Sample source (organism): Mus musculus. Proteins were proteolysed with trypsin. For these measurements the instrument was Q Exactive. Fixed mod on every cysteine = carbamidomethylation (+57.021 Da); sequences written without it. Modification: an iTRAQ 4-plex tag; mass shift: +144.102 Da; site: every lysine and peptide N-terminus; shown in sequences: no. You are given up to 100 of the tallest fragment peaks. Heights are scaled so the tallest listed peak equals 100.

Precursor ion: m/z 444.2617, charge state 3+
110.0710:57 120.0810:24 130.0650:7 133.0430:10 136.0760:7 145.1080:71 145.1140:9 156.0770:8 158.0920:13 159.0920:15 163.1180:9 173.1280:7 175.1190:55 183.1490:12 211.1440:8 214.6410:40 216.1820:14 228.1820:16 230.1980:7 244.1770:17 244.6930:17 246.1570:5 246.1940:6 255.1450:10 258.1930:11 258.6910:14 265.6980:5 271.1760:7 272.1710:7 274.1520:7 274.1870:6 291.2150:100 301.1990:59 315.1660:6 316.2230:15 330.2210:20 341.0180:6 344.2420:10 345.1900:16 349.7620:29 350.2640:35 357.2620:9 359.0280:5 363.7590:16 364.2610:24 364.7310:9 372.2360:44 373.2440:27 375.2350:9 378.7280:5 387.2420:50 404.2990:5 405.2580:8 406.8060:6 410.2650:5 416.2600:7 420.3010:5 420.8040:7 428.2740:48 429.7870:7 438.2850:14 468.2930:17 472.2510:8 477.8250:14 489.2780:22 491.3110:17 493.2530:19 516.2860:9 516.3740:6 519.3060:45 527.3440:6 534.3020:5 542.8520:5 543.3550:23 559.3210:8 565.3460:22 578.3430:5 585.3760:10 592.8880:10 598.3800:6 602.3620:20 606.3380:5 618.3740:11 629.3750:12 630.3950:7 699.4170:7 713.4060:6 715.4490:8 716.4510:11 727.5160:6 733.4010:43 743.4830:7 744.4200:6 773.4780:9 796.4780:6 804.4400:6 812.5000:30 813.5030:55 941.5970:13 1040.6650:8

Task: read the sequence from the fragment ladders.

The neutral mass of the precursor (m/z 444.2617, 3+) is 1329.763 Da.

We read the y series from the C-terminus, starting from water plus a proton (19.018):
y1 291.2150: +272.1972 = K(+144.10)
y2 428.2740: +137.0590 = H
y3 527.3440: +99.0700 = V
y4 598.3800: +71.0360 = A
y5 713.4060: +115.0260 = D
From: last y ion; to: whole peptide (MH+); difference: 617.36 = an open gap

b-ion ladder, read starting at the N-terminus, from a single proton (1.007):
b1 244.1770: +243.1697 = V with the terminal +144.10
b2 301.1990: +57.0220 = G
b3 372.2360: +71.0370 = A
b4 519.3060: +147.0700 = F
b5 618.3740: +99.0680 = V
b6 733.4010: +115.0270 = D
b7 804.4400: +71.0390 = A
Remainder from the last b ion to MH+ minus water: 508.32 = an open gap

The matching peptide is VGAFVDAVHK; 1329.765 Da is its calculated mass.

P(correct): 0.99
Marked peaks: y(1) = 291.2150; tag ion = 145.1080; b(2) = 301.1990; H immonium = 110.0710; y(2) = 428.2740; b(4) = 519.3060; b(3) = 372.2360; b(6) = 733.4010; y(2)(2+) = 214.6410; F immonium = 120.0810; a(4) = 491.3110; b(1) = 244.1770; a(1) = 216.1820; b(5) = 618.3740; a(3) = 344.2420; b(7) = 804.4400; y(1)-NH3 = 274.1870; y(4) = 598.3800; y(3) = 527.3440; y(5) = 713.4060; y(2)-H2O = 410.2650